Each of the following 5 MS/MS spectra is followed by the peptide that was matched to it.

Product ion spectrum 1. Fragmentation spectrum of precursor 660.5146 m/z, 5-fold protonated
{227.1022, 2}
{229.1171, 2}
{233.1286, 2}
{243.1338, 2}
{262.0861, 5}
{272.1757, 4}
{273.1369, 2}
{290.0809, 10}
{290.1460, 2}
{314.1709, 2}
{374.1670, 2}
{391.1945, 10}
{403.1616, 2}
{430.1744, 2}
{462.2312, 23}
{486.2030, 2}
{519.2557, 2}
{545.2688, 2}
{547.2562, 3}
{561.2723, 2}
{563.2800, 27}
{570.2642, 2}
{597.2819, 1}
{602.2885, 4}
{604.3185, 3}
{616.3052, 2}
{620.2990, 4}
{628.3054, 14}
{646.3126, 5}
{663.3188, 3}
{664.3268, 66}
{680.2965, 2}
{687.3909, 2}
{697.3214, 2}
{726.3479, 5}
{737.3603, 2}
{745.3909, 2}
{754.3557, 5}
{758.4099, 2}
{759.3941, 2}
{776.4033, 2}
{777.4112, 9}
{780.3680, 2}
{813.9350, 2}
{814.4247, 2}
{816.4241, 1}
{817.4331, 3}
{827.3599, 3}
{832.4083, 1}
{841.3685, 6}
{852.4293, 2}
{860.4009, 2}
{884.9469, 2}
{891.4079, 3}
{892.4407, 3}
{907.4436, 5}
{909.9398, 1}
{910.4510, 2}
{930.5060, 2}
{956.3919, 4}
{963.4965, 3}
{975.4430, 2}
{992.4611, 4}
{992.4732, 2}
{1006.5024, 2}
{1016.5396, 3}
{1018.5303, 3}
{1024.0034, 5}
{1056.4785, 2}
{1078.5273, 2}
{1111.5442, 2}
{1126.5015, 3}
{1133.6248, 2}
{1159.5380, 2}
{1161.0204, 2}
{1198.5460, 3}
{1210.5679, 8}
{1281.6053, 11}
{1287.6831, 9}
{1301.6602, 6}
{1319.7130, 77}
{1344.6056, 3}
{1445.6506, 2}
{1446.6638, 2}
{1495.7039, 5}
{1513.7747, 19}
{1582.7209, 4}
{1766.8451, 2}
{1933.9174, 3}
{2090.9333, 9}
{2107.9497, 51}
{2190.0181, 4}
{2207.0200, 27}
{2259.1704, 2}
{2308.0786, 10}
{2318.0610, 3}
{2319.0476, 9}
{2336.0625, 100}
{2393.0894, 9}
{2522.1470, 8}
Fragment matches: 290.15 (y2 +DR), 391.19 (y3 +T), 462.23 (y4 +A), 563.28 (y5 +T), 664.33 (y6 +T), 777.41 (y7 +I), 963.50 (y8 +W), 290.08 (b2 +C[Carbamidomethyl]E), 403.16 (b3 +L), 754.36 (b6 +TLH), 891.41 (b7 +H), 992.46 (b8 +T), 570.26 (b9^2 +F), 1210.57 (b10 +A), 1281.61 (b11 +A), 1495.70 (b13 +VD), 2107.95 (b18), 2207.02 (b19 +V), 2336.06 (b20 +E), 2522.15 (b21 +W), 374.17 (y3-NH3), 545.27 (y5-H2O), 273.14 (y5-H2O^2), 646.31 (y6-H2O), 759.39 (y7-H2O), 486.20 (b4-H2O), 2090.93 (b18-NH3), 2318.06 (b20-H2O), 2319.05 (b20-NH3), 1159.54 (b20-H2O^2), 262.09 (a2), 2308.08 (a20), 227.10 (int(PE)), 229.12 (int(VE)), 243.13 (int(EL))
Candidate peptides:
1. C[Carbamidomethyl]ELTLHHTFAAVDDRPEDVEWITTATDR [0.99]

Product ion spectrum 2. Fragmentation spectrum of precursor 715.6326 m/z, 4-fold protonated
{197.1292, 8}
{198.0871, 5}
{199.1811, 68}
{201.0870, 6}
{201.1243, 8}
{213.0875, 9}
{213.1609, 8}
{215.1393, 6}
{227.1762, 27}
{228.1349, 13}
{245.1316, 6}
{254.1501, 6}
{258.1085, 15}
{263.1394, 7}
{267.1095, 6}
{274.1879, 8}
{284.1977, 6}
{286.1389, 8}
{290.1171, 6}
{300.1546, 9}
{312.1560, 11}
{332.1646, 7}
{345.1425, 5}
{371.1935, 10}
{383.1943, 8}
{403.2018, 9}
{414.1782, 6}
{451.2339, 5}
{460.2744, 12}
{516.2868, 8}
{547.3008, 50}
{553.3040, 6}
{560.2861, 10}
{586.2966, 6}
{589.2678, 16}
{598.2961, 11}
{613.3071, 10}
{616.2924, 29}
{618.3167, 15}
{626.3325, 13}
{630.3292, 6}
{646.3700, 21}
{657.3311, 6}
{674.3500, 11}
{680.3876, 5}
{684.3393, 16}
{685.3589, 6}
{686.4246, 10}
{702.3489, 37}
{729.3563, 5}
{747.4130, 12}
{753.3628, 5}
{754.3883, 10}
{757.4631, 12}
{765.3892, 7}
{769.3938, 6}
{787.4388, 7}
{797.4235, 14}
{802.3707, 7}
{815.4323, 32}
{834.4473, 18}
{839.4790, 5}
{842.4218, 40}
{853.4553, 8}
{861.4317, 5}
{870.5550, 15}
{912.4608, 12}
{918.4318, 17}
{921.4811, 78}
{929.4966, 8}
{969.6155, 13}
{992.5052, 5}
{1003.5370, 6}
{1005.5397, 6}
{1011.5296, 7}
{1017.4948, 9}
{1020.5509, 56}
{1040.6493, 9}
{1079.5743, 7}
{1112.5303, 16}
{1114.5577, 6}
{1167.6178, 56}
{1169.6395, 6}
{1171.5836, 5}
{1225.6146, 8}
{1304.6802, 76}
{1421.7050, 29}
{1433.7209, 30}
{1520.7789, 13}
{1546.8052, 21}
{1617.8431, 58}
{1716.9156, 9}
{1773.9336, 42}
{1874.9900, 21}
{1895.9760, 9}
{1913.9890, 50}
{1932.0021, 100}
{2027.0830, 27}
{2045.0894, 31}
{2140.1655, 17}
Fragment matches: 274.19 (y2 +VR), 547.30 (y4 +SW), 646.37 (y5 +V), 747.41 (y6 +T), 834.45 (y7 +S), 921.48 (y8 +S), 1020.55 (y9 +V), 1167.62 (y10 +F), 1304.68 (y11 +H), 1433.72 (y12 +E), 1546.81 (y13 +L), 1617.84 (y14 +A), 1716.92 (y15 +V), 1773.93 (y16 +G), 1874.99 (y17 +T), 1932.00 (y18 +G), 2045.09 (y19 +I), 227.18 (b2 +LI), 284.20 (b3 +G), 702.35 (b7), 815.43 (b8 +L), 765.39 (y13-NH3^2), 1913.99 (y18-H2O), 2027.08 (y19-H2O), 2140.17 (y20-H2O), 553.30 (b6-H2O), 684.34 (b7-H2O), 797.42 (b8-H2O), 199.18 (a2), 787.44 (a8), 201.09 (int(EA)), 201.12 (int(TV)), 228.13 (int(GVA)), 245.13 (int(ML)), 258.11 (int(GEA)), 267.11 (int(EH)), 290.12 (int(ASM)), 300.15 (int(IGE)), 332.16 (int(SML)), 345.14 (int(GEAS)), 371.19 (int(IGEA)), 403.20 (int(ASML)), 414.18 (int(EHF)), 451.23 (int(ALEH))
Candidate peptides:
1. LIGEASMLIGTGVALEHFVSSTVSWVR [0.99]

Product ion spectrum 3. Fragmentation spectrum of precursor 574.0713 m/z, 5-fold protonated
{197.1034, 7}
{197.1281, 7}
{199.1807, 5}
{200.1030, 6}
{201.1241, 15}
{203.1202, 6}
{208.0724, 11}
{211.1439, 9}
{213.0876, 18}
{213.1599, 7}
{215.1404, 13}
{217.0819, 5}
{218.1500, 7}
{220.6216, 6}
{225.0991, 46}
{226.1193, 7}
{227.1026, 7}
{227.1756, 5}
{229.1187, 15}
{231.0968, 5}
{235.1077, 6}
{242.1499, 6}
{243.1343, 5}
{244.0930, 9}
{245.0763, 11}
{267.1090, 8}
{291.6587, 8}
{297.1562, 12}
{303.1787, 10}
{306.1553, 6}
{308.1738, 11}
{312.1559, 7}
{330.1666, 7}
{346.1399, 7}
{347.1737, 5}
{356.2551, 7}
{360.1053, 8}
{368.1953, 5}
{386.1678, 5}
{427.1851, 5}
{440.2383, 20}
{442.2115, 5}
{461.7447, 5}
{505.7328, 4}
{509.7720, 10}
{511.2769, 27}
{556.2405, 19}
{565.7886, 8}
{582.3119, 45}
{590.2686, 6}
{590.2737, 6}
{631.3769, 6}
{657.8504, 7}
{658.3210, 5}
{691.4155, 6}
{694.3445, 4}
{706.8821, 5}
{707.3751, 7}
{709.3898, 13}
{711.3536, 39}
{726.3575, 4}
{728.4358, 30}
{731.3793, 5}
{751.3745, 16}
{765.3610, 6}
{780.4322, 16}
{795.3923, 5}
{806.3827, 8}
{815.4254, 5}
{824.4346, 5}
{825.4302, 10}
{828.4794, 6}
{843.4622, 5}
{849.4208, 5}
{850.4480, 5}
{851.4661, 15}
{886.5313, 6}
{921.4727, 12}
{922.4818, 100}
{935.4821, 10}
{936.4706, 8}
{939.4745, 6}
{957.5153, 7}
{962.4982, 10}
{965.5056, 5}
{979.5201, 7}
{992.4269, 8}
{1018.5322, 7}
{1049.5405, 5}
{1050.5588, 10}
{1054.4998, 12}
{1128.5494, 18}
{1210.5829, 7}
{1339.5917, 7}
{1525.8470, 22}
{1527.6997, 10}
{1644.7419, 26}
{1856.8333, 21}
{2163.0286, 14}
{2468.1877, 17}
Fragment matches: 303.18 (y2 +QR), 440.24 (y3 +H), 220.62 (y3^2), 511.28 (y4 +A), 582.31 (y5 +A), 291.66 (y5^2), 711.35 (y6 +E), 824.43 (y7 +L), 939.47 (y8 +D), 1054.50 (y9 +D), 1210.58 (y11 +GV), 2163.03 (y19), 2468.19 (y22 +PAH), 347.17 (y6-H2O^2)
Candidate peptides:
1. WPDPAHPQQSHLDFGVDDLEAAHQR [0.90]

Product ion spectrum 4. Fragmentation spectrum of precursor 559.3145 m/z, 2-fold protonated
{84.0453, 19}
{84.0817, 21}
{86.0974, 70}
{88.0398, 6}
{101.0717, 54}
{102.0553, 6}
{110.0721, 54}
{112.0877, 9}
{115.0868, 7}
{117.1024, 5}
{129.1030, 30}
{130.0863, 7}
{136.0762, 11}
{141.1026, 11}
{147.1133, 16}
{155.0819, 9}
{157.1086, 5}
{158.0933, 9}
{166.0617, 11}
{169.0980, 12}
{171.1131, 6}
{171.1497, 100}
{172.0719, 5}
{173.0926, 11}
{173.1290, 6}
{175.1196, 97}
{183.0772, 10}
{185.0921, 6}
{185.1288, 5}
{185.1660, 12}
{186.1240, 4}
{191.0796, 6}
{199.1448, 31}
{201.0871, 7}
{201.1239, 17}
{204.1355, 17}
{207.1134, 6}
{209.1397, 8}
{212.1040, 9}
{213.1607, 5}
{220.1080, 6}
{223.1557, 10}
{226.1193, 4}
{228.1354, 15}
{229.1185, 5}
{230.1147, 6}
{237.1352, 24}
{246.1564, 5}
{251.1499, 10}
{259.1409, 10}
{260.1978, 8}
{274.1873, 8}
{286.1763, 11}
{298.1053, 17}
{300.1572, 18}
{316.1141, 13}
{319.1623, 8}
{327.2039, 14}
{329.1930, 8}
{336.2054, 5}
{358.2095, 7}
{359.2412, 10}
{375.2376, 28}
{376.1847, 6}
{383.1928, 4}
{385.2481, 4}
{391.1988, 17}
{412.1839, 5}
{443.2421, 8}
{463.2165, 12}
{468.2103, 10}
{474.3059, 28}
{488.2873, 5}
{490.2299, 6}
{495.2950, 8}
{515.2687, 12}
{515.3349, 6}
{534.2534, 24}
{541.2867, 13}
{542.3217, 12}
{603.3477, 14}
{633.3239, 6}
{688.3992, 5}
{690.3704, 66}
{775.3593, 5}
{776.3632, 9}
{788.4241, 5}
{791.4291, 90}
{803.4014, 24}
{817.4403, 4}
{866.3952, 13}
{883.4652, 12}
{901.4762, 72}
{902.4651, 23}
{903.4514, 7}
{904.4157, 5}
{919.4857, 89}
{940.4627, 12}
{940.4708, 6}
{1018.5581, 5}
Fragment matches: 175.12 (y1 +R), 274.19 (y2 +V), 375.24 (y3 +T), 474.31 (y4 +V), 603.35 (y5 +E), 791.43 (y7 +TS), 919.49 (y8 +Q), 1018.56 (y9 +V), 199.14 (b2 +VV), 327.20 (b3 +Q), 157.11 (y1-H2O), 158.09 (y1-NH3), 358.21 (y3-NH3), 901.48 (y8-H2O), 902.47 (y8-NH3), 171.15 (a2), 173.13 (int(VT-CO)), 201.12 (int(VT)), 212.10 (int(QT-H2O)), 228.14 (int(VQ)), 229.12 (int(EV)), 230.11 (int(QT)), 84.05 (imm E-H2O), 101.07 (imm Q), 102.06 (imm E), 112.09 (imm R-NH3)
Candidate peptides:
1. VVQTSEVTVR [0.99]

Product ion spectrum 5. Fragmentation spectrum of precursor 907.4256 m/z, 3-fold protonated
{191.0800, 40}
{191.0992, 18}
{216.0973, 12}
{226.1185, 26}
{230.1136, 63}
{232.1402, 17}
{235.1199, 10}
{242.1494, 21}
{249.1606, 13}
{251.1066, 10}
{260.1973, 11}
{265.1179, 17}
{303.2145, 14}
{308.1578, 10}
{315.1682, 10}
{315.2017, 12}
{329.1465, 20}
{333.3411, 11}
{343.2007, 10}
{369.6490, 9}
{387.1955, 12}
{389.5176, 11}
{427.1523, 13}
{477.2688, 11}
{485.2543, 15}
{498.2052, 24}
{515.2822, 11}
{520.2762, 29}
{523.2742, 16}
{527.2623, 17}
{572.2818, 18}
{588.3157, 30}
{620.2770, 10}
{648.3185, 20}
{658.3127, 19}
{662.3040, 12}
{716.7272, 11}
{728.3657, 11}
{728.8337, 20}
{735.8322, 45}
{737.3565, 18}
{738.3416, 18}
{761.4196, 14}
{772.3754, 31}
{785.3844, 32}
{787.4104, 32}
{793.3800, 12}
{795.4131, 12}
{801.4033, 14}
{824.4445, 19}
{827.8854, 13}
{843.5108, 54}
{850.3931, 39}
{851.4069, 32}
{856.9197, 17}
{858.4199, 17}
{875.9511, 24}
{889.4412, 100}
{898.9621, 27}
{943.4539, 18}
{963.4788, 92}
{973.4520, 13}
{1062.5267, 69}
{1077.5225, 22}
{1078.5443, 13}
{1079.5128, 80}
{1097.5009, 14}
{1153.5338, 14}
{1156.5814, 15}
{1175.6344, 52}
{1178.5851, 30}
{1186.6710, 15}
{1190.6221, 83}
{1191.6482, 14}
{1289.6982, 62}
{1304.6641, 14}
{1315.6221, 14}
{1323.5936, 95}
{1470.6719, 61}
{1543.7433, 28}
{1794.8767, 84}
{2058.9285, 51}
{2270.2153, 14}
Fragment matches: 520.28 (y6), 761.42 (y8 +QI), 1077.52 (y12), 1178.59 (y13 +T), 1315.62 (y14 +H), 658.31 (y14^2), 1543.74 (y16 +PM), 772.38 (y16^2), 2058.93 (y21), 1079.51 (y22^2 +V), 315.17 (b4), 858.42 (y9-H2O), 1323.59 (y27-NH3^2)
Candidate peptides:
1. GTVGTFVNESNAPMHTGSGDQIGTGGTK [0.90]

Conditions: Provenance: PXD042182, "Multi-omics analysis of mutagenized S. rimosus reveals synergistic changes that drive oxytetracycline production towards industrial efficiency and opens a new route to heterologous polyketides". This one is from Streptomyces rimosus subsp. rimosus. Glass-bead lysis in ammonium bicarbonate, trifluoroethanol, DTT/iodoacetamide, trypsin digestion, SepPak cleanup; nanoLC C18 67 min gradient on Q Exactive Plus, data-dependent top 10 HCD; MaxQuant label-free quantification. Protease: trypsin. Note that fragments of known charge are reported as if singly charged.